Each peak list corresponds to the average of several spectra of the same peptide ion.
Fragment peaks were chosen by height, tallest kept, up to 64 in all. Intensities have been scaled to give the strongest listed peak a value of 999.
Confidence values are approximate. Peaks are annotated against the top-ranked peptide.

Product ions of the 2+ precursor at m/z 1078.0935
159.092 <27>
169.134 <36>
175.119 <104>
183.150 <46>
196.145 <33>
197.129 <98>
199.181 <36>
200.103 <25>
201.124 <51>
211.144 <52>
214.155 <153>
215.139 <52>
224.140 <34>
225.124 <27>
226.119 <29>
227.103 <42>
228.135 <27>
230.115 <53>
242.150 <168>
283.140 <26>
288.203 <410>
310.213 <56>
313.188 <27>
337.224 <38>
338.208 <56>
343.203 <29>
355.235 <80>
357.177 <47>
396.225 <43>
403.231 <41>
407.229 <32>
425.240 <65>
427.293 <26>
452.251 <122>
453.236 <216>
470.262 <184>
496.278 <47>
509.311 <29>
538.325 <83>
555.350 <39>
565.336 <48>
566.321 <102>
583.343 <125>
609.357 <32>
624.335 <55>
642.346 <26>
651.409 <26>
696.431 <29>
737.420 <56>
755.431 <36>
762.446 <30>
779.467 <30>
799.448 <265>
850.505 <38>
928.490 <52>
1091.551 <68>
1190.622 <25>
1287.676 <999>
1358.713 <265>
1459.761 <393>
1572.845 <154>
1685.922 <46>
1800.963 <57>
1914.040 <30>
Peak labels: y1 (175.119), y2 (288.203), y3 (403.231), y6 (799.448), y7 (928.490), y8 (1091.551), y9 (1190.622), y10 (1287.676), y11 (1358.713), y12 (1459.761), y13 (1572.845), y14 (1685.922), y15 (1800.963), y16 (1914.040), b2 (242.150), b3 (355.235), b4 (470.262), b5 (583.343), b6 (696.431), b2-18 (224.140), b2-17 (225.124), b3-18 (337.224), b3-17 (338.208), b4-18 (452.251), b4-17 (453.236), b5-18 (565.336), b5-17 (566.321), b7-18 (779.467), b8-18 (850.505), a2 (214.155), a5 (555.350), int. PV-28 (169.134), int. PV (197.129), int. LT (215.139), int. EP (227.103), W immonium (159.092)
Putative peptide: QILDLLTAPVYEPWIDLR, almost certain, 99%
Calculated monoisotopic mass: 2154.1725 Da | Bonds covered: 14 of 17 | Protein: Zinc chaperone YeiR (yeiR, P33030) | Protein's organism: Escherichia coli | Order not fixed by the main ion series: Q1-I2, P13-I15

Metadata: The sample analysed here came from Escherichia coli. Note that fragmentation was by HCD.